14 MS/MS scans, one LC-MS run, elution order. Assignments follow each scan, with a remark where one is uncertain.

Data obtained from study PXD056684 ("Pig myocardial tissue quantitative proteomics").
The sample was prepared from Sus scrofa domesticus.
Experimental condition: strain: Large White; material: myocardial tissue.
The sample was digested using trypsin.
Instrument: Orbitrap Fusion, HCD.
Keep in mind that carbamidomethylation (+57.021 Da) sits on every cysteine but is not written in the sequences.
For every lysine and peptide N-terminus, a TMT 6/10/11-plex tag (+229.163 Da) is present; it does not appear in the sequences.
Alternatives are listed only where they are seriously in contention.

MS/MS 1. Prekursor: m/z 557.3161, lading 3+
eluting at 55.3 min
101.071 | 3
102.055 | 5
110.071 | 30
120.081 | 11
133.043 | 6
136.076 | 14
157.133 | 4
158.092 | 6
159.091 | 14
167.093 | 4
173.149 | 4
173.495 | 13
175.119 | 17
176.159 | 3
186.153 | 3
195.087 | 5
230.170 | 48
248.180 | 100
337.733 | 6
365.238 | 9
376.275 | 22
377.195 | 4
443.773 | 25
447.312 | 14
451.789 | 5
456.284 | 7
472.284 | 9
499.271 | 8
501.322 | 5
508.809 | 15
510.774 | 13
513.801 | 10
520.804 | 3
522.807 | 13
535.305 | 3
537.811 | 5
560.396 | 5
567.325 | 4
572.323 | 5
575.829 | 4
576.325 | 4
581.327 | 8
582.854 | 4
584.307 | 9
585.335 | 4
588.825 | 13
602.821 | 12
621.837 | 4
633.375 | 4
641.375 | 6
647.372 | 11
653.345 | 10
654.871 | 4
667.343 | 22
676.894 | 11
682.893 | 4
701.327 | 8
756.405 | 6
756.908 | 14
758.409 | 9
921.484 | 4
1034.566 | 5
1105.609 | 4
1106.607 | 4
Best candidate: EKVSVYEAMR (prob. 90%)
PTMs: only the fixed ones; Monoisotopic mass: 1668.9275 Da; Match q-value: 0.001; Residues whose order the peaks leave open: E1-S4
Peaks accounted for:
102.06	E immonium
136.08	Y immonium
158.09	y1-NH3
175.12	y1
230.17	intact tag
377.20	y3
451.79	b4++
501.32	b5++
582.85	b6++
647.37	b7++
682.89	b8++

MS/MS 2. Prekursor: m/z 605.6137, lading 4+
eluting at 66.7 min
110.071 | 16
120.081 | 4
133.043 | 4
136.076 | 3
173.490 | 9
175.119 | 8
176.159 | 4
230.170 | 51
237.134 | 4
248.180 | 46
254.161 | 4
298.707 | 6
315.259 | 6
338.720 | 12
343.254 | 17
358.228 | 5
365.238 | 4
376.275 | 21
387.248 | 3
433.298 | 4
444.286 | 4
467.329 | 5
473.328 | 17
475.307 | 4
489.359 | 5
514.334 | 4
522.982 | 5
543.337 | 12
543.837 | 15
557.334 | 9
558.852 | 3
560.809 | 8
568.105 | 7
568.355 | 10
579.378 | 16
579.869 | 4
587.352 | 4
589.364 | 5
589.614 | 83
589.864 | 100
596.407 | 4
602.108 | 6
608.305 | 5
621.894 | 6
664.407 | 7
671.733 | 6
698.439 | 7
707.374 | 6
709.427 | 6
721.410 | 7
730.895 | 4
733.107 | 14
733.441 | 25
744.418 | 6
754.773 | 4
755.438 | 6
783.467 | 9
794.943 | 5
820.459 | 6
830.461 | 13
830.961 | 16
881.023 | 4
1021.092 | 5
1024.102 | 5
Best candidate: LPRPPPPEM(+15.99)PESLKK (prob. 90%)
PTMs: oxidation on M9; Monoisotopic mass: 2418.4277 Da; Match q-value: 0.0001; Residues whose order the peaks leave open: P2-R3, P7-E8, M9-E11, S12-K14
Peaks accounted for:
230.17	intact tag
298.71	b3++
315.26	a1
338.72	b4-NH3++
343.25	b1
376.28	y1
444.29	b6++
467.33	y4++
557.33	b8++
579.38	b3-NH3
589.61	parent-CH4SO++++
589.86	parent-CH4SO++++ M+1
596.41	b3

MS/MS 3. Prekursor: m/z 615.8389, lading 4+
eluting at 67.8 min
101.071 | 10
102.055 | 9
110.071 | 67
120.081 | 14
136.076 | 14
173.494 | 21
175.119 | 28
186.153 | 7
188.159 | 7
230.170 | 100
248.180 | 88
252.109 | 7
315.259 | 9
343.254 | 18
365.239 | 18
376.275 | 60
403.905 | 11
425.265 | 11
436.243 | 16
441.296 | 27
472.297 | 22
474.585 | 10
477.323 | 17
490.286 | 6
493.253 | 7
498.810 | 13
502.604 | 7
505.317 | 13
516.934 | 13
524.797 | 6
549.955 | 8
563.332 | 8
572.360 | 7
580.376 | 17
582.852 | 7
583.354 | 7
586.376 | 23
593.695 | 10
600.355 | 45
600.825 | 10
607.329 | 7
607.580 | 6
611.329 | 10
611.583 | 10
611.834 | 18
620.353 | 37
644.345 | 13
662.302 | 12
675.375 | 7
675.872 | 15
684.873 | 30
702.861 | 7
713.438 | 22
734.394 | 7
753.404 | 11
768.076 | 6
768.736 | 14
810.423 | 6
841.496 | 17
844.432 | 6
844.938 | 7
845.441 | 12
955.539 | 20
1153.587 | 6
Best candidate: none found

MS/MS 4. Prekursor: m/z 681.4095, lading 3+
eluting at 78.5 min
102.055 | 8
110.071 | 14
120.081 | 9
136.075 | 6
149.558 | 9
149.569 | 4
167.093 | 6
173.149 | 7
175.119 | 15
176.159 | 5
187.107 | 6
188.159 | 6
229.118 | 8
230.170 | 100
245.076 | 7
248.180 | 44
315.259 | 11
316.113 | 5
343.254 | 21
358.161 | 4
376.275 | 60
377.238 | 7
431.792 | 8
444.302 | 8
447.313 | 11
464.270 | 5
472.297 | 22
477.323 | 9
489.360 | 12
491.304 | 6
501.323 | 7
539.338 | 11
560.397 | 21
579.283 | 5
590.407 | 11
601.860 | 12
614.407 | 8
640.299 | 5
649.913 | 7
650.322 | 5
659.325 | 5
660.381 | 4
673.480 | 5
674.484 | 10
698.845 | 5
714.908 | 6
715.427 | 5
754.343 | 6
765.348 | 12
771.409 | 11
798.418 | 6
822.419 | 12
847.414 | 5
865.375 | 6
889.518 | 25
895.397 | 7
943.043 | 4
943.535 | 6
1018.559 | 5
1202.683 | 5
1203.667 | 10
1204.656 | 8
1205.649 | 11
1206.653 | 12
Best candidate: LASLPEPQDEKK (prob. 99%)
PTMs: only the fixed ones; Monoisotopic mass: 2041.2028 Da; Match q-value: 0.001; Residues whose order the peaks leave open: A2-S3, P5-E6, P7-D9, E10-K11
Peaks accounted for:
102.06	E immonium
230.17	intact tag
315.26	a1
343.25	b1
376.28	y1
431.79	y3++
501.32	b3
601.86	y6++
614.41	b4
714.91	y8++

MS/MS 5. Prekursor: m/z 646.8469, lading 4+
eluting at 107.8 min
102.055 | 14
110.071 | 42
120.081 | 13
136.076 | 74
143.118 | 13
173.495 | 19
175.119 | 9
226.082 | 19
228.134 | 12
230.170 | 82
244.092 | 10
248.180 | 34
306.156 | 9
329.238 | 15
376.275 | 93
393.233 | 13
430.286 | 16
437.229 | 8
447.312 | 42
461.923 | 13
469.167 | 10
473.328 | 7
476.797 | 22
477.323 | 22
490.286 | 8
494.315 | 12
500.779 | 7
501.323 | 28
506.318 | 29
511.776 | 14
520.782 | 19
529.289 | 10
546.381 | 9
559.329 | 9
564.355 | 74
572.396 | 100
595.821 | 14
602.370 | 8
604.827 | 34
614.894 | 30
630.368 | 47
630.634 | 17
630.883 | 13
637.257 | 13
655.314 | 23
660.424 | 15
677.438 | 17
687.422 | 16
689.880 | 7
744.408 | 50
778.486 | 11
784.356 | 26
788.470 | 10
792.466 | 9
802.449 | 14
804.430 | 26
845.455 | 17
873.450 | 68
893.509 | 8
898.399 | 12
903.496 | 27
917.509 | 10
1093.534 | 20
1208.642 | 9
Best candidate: VTAENEYGIGLPAHTDDPVK (prob. 99%)
PTMs: only the fixed ones; Monoisotopic mass: 2583.3586 Da; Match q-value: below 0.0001; Residues whose order the peaks leave open: Y7-G8, G10-L11, P12-A13, P18-V19
Peaks accounted for:
102.06	E immonium
110.07	H immonium
136.08	Y immonium
226.08	int. EN-H2O
228.13	int. GIG
230.17	intact tag
244.09	int. EN
306.16	int. PAH
329.24	b1
376.28	y1
430.29	b2
469.17	int. HTDD
473.33	a3
501.32	b3
511.78	y7-H2O++
520.78	y7++
572.40	y3
595.82	y9-H2O++
602.37	a4
604.83	y9++
630.37	b4
637.26	int. PAHTDD
687.42	y4
689.88	y11++
744.41	b5
802.45	y5
845.46	a6
873.45	b6
903.50	y6
1093.53	b8
1208.64	y9

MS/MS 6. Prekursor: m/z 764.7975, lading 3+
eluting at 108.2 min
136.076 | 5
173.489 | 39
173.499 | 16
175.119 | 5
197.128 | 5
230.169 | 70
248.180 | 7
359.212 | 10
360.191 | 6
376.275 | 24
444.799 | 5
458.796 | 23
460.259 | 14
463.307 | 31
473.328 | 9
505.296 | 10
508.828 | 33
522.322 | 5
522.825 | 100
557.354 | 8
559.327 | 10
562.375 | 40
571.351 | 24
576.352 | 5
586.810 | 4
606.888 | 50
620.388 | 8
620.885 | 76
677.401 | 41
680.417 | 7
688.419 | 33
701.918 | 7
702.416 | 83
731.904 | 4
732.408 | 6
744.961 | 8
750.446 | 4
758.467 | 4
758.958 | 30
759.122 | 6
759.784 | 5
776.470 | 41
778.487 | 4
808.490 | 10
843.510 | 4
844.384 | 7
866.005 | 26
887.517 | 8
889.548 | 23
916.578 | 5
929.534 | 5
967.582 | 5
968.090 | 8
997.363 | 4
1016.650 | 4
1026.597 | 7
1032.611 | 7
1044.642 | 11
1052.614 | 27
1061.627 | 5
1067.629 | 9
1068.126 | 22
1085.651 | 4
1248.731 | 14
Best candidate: ETVKQPVYIVDVSK (prob. 99%)
PTMs: only the fixed ones; Monoisotopic mass: 2291.3709 Da; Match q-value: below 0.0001; Residues whose order the peaks leave open: none
Peaks accounted for:
136.08	Y immonium
197.13	int. PV
230.17	intact tag
359.21	b1
360.19	int. PVY
376.28	y1
458.80	b4++
460.26	b2
463.31	y2
522.83	b5++
559.33	b3
562.38	y3
571.35	b6++
620.89	b7++
677.40	y4
702.42	b8++
750.45	b9-NH3++
758.96	b9++
759.12	parent-NH3+++
776.47	y5
808.49	b10++
866.01	b11++
889.55	y6
916.58	b4
967.58	y13++
968.09	y13++ M+1
1016.65	a5
1044.64	b5
1052.61	y7
1248.73	y9

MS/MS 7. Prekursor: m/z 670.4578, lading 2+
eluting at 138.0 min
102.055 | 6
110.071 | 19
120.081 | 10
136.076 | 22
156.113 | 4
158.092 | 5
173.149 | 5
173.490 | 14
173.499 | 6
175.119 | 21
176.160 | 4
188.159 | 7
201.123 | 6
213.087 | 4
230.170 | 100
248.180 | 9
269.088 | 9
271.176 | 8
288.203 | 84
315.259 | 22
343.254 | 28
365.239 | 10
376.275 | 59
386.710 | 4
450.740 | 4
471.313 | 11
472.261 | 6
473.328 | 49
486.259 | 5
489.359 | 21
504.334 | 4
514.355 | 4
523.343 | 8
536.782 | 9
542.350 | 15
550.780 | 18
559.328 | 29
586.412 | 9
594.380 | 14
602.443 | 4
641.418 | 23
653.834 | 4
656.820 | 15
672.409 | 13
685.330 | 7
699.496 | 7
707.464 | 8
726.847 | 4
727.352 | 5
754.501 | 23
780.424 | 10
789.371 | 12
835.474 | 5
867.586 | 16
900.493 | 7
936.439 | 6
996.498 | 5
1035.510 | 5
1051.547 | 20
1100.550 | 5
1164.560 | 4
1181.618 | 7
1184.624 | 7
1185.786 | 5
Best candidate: LLGQLLPK (prob. 98%)
PTMs: only the fixed ones; Monoisotopic mass: 1338.9005 Da; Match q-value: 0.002; Residues whose order the peaks leave open: L2-Q4
Peaks accounted for:
230.17	intact tag
315.26	a1
343.25	b1
376.28	y1
473.33	y2
586.41	y3
641.42	b4
699.50	y4
754.50	b5
867.59	b6

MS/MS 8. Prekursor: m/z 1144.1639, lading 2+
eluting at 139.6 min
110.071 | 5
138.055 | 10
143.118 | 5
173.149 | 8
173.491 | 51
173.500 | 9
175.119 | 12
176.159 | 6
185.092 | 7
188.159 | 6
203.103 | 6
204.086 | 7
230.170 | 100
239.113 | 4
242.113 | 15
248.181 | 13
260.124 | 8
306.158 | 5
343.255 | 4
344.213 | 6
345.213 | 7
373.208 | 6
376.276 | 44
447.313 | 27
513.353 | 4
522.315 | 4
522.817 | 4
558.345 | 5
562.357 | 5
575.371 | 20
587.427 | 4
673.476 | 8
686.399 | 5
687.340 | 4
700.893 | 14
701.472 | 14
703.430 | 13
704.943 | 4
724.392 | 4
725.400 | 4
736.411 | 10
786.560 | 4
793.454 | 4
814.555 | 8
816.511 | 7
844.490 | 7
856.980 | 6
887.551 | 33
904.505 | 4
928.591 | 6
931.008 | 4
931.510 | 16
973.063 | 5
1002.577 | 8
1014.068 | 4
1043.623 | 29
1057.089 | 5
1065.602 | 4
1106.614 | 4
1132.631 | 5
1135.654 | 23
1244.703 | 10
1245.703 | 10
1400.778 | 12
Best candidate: NKLNDLEDALQQAK (prob. 99%)
PTMs: only the fixed ones; Monoisotopic mass: 2286.3152 Da; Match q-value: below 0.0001; From protein: Keratin, type II cytoskeletal 1 (KRT1, P04264); Residues whose order the peaks leave open: L6-E7
Peaks accounted for:
230.17	intact tag
344.21	b1
376.28	y1
447.31	y2
558.35	y3-NH3
575.37	y3
673.48	a2
686.40	y4-NH3
700.89	b8++
701.47	b2
703.43	y4
736.41	b9++
786.56	a3
814.56	b3
816.51	y5
856.98	b11++
887.55	y6
928.59	b4
1002.58	y7
1043.62	b5
1135.65	parent-NH3++
1244.70	y9
1245.70	y9 M+1
1400.78	b8

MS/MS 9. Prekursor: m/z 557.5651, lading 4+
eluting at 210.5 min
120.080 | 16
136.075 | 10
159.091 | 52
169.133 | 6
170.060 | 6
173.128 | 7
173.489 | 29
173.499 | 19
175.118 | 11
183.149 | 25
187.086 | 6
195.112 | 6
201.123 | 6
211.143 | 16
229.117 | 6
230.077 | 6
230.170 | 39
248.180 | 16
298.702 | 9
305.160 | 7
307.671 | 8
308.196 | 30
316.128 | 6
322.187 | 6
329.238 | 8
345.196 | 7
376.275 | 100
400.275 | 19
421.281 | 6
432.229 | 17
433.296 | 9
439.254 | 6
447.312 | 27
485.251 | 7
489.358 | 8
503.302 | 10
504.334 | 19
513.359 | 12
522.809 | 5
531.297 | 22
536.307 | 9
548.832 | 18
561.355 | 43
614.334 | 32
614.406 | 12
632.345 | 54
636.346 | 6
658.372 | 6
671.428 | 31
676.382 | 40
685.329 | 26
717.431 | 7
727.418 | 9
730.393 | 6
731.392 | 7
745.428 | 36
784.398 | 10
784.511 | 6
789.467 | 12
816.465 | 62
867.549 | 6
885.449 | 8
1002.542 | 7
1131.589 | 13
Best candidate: DSVTLAWEPPLIDGGAK (prob. 99%)
PTMs: only the fixed ones; Monoisotopic mass: 2226.2302 Da; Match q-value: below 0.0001; Residues whose order the peaks leave open: P9-L11
Peaks accounted for:
159.09	W immonium
173.13	int. VT-CO
183.15	int. PL-CO
195.11	int. PP
201.12	int. VT
211.14	int. PL
229.12	int. ID
230.08	int. DGG
230.17	intact tag
308.20	int. PPL
316.13	int. WE
345.20	b1
376.28	y1
421.28	int. PPLI
432.23	b2
439.25	int. PLID
447.31	y2
503.30	a3
504.33	y3
531.30	b3
536.31	int. PPLID
548.83	y9++
561.36	y4
614.33	b4-H2O
632.35	b4
658.37	y5-H2O
676.38	y5
717.43	a5
727.42	b5-H2O
745.43	b5
789.47	y6
816.47	b6
1002.54	b7
1131.59	b8
Probably co-isolated: VALTGLTVAEYFR [z=3] - y1 175.12, y2 322.19, b2 400.28, y3 485.25, b3 513.36, b4 614.41, b5 671.43, y5 685.33, y6 784.40, b6 784.51, y7 885.45

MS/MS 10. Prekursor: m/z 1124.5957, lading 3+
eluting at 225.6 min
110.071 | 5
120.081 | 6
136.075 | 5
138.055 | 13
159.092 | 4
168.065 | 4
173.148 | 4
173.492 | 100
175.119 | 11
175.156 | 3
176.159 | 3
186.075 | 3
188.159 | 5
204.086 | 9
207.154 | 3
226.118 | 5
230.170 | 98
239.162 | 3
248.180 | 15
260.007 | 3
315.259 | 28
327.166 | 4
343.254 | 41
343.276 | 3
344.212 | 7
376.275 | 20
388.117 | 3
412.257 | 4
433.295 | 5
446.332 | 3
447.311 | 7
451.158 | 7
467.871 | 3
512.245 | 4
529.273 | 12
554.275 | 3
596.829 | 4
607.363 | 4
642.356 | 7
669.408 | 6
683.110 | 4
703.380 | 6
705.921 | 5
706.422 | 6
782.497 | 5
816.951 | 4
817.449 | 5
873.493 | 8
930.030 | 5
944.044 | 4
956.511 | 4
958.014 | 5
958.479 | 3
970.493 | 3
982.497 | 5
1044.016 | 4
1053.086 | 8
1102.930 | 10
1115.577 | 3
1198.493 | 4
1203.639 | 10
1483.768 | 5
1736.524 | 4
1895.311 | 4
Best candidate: not identified

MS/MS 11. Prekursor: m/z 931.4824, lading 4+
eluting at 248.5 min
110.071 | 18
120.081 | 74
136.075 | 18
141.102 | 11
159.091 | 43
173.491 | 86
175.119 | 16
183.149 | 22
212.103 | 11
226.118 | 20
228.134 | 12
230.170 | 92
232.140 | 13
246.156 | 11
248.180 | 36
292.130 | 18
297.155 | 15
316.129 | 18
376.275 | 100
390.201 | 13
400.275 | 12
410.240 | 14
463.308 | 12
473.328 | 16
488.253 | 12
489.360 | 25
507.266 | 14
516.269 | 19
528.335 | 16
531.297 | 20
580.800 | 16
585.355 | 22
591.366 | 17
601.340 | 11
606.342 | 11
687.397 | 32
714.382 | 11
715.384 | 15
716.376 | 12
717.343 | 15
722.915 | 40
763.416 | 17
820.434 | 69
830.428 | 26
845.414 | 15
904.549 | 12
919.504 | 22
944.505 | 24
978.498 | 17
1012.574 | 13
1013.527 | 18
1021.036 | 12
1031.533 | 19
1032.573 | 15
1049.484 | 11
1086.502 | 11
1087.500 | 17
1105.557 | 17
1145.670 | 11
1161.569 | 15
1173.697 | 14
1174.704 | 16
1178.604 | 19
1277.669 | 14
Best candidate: VAQGPFDSFVVQYQDADGQPQALLVGGDQSK (prob. 99%)
PTMs: only the fixed ones; Monoisotopic mass: 3721.8993 Da; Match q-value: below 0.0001; Residues whose order the peaks leave open: V1-A2, P5-D7, V11-A22, G27-D28
Peaks accounted for:
120.08	F immonium
136.08	Y immonium
230.17	intact tag
297.16	int. PQA
376.28	y1
400.28	b2
410.24	int. PQAL
463.31	y2
528.34	b3
585.36	b4
591.37	y3
763.42	y5
820.43	y6
919.50	y7
944.51	b7
1013.53	b8-H2O
1031.53	b8
1145.67	y9
1161.57	b9-NH3
1178.60	b9
1277.67	b10

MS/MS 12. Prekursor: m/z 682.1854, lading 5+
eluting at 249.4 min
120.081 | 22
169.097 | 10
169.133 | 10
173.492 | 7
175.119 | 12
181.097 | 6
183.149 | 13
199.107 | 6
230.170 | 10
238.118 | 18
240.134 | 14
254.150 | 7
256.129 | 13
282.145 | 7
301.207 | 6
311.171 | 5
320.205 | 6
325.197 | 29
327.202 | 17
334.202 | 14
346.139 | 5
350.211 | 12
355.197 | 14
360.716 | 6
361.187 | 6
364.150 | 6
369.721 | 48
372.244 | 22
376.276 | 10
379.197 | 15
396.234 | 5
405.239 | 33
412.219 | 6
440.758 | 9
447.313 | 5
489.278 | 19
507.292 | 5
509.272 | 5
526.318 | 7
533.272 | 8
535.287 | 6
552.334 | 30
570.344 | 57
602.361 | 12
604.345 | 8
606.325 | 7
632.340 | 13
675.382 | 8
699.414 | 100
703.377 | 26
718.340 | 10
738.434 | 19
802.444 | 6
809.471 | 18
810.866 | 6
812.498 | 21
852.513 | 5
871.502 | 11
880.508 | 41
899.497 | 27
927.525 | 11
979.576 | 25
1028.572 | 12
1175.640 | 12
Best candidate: AAPTPAAAVPPPSPGVAPVPTGVFTDIPISNIR (prob. 90%)
PTMs: only the fixed ones; Monoisotopic mass: 3405.8863 Da; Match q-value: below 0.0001; Residues whose order the peaks leave open: P3-T4, P5-A6, P10-V23, S30-I32
Peaks accounted for:
120.08	F immonium
169.10	int. AP
175.12	y1
181.10	int. PT-H2O
199.11	int. PT
230.17	intact tag
238.12	int. PTG-H2O
240.13	int. PAA
254.15	int. PGV
256.13	int. PTG
282.15	int. PPS
301.21	b1
311.17	int. PAAA
346.14	int. FTD-H2O
350.21	y6++
355.20	int. VPTG
364.15	int. FTD
372.24	b2
379.20	int. PPPS
412.22	int. PISN
489.28	y4
507.29	int. PAAAVP
509.27	int. PTPAAA
533.27	int. PPPSPG
535.29	int. PPSPGV
552.33	b4-H2O
570.34	b4
602.36	y5
699.41	y6
738.43	b6
809.47	b7
812.50	y7
852.51	a8
880.51	b8
927.53	y8
979.58	b9
1028.57	y9
1175.64	y10

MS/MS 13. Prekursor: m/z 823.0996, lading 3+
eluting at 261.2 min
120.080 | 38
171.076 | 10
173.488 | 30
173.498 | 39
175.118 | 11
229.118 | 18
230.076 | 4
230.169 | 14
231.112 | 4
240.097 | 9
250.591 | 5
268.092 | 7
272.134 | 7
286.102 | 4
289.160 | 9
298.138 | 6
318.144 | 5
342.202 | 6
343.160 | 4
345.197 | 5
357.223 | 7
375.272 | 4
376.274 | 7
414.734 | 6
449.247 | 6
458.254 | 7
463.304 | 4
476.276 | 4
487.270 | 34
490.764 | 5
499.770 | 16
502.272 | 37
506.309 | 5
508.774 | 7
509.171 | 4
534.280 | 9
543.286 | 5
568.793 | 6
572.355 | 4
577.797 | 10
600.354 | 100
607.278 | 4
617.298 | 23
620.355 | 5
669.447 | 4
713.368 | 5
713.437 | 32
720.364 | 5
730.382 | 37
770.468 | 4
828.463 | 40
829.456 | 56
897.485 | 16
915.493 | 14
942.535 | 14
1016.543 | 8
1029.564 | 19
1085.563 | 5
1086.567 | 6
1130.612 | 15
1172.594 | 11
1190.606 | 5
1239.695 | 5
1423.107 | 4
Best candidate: DAAIIDSTSSFTSLVLDNVNR (prob. 99%)
PTMs: only the fixed ones; Monoisotopic mass: 2466.2805 Da; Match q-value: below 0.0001; Residues whose order the peaks leave open: N18-V19
Peaks accounted for:
120.08	F immonium
175.12	y1
229.12	int. ID
230.08	int. DN
230.17	intact tag
272.13	y2-NH3
289.16	y2
342.20	int. IID
343.16	int. LDN
345.20	b1
487.27	b3
502.27	y4
572.36	a4
600.35	b4
617.30	y5
713.44	b5
730.38	y6
828.46	b6
829.46	y7
897.49	b7-H2O
915.49	b7
942.54	y8
1016.54	b8
1029.56	y9
1085.56	b9-H2O
1086.57	b9-H2O M+1
1130.61	y10
1172.59	b10-H2O
1190.61	b10

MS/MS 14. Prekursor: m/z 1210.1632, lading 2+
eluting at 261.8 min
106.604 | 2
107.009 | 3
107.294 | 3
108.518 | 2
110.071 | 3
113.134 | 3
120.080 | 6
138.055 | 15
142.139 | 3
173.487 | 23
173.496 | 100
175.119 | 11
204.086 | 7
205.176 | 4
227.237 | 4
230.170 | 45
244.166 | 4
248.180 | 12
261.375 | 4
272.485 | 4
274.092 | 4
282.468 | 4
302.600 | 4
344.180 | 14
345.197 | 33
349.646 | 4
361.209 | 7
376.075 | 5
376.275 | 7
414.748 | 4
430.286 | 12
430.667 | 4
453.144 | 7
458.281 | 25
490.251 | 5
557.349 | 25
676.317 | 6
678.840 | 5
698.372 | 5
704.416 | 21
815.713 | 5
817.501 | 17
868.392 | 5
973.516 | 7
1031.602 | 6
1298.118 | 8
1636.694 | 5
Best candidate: DIVFLVDGSSALGPANFQAIR (prob. 90%)
PTMs: only the fixed ones; Monoisotopic mass: 2418.3110 Da; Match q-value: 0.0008; Residues whose order the peaks leave open: V6-D7, G8-L12, G13-I20
Peaks accounted for:
120.08	F immonium
175.12	y1
230.17	intact tag
345.20	b1
430.29	a2
458.28	b2
557.35	b3
704.42	b4
817.50	b5
973.52	y9
1031.60	b7